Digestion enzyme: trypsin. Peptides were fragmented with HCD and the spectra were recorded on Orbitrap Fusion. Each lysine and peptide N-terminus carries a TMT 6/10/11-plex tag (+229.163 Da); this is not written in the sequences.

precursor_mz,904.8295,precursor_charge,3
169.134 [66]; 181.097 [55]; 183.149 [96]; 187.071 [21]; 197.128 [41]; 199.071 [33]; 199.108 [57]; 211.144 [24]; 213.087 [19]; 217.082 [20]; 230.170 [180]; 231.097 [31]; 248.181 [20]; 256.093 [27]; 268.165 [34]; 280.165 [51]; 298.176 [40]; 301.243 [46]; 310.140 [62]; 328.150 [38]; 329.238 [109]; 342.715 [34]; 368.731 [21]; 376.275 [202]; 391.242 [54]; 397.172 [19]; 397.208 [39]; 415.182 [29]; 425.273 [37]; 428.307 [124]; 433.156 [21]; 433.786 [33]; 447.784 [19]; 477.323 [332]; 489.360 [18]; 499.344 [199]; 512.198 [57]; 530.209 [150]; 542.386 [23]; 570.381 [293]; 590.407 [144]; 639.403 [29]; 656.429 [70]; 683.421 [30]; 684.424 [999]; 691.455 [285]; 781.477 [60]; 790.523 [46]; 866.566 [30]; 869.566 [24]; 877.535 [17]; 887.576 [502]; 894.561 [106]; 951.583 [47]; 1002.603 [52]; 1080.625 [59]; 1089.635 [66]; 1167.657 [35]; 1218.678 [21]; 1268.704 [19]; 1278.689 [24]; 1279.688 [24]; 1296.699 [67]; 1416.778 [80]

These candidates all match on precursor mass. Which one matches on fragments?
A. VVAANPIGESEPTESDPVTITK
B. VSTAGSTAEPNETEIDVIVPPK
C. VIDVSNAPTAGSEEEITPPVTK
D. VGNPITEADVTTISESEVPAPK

A (VVAANPIGESEPTESDPVTITK). The b and y ions that match come to 21 for A, 3 for B, 4 for C and 2 for D.

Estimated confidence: 99%
Marked peaks: {"PV-CO internal": 169.134, "PT-H2O internal": 181.097, "PI-CO internal": 183.149, "GE internal": 187.071, "PV internal": 197.128, "ES-H2O internal": 199.071, "PT internal": 199.108, "PI internal": 211.144, "DP internal": 213.087, "ES internal": 217.082, "whole tag": 230.170, "TE internal": 231.097, "PIG internal": 268.165, "PVT-H2O internal": 280.165, "PVT internal": 298.176, "a1": 301.243, "EPT-H2O internal": 310.140, "EPT internal": 328.150, "b1": 329.238, "y1": 376.275, "PIGE internal": 397.208, "SEPT internal": 415.182, "b2": 428.307, "TESD internal": 433.156, "y2": 477.323, "b3": 499.344, "PTESD internal": 530.209, "a4": 542.386, "b4": 570.381, "y3": 590.407, "a5": 656.429, "b5": 684.424, "y4": 691.455, "b6": 781.477, "y5": 790.523, "a7": 866.566, "y6-H2O": 869.566, "b7-NH3": 877.535, "y6": 887.576, "b7": 894.561, "b8": 951.583, "y7": 1002.603, "b9": 1080.625, "y8": 1089.635, "b10": 1167.657, "y9": 1218.678, "a11": 1268.704, "b11-H2O": 1278.689, "b11-H2O iso1": 1279.688, "b11": 1296.699, "y11": 1416.778}